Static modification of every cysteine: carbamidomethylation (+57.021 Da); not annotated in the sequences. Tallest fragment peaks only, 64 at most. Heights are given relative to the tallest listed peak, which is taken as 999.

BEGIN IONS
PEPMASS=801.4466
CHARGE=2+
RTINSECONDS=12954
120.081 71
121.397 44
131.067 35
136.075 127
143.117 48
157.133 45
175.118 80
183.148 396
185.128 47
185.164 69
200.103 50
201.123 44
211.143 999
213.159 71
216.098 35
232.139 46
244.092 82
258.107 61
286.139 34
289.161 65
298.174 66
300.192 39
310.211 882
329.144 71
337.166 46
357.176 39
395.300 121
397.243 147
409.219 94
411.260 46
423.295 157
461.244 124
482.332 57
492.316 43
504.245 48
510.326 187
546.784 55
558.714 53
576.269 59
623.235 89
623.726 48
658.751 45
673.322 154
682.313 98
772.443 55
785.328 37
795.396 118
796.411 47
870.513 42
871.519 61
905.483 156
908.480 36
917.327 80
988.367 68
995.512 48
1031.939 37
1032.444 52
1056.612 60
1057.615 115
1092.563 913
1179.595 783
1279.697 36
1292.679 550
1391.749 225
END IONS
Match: PLVISPSILSADFSR
Assignment confidence: confident, 99%
Lower-ranked matches: none close
PTMs: none
Calculated monoisotopic mass: 1600.8825 Da
Mass error: -2.4 ppm
Share of listed intensity explained: 73%
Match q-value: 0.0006
Ion assignments: 211.143 [b2]; 1092.563 [y10]; 310.211 [b3]; 1179.595 [y11]; 1292.679 [y12]; 183.148 [a2]; 1391.749 [y13]; 510.326 [b5]; 423.295 [b4]; 397.243 [int VISP]; 395.300 [a4]; 795.396 [y7]; 682.313 [y6]; 409.219 [y3]; 175.118 [y1]; 120.081 [F immonium]; 213.159 [int LV]; 185.164 [int LV-CO]; 298.174 [int ISP]; 482.332 [a5]; 546.784 [y10++]; 995.512 [y9]; 411.260 [int PSIL]; 201.123 [int IS]; 492.316 [b5-H2O]; 300.192 [int VIS]; 908.480 [y8]

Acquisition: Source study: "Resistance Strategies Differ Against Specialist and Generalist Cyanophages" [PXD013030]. Sample conditions: organism: Synechococcus; treatment: cyanophage infection. Proteins were proteolysed with trypsin. Acquired on Q Exactive with HCD.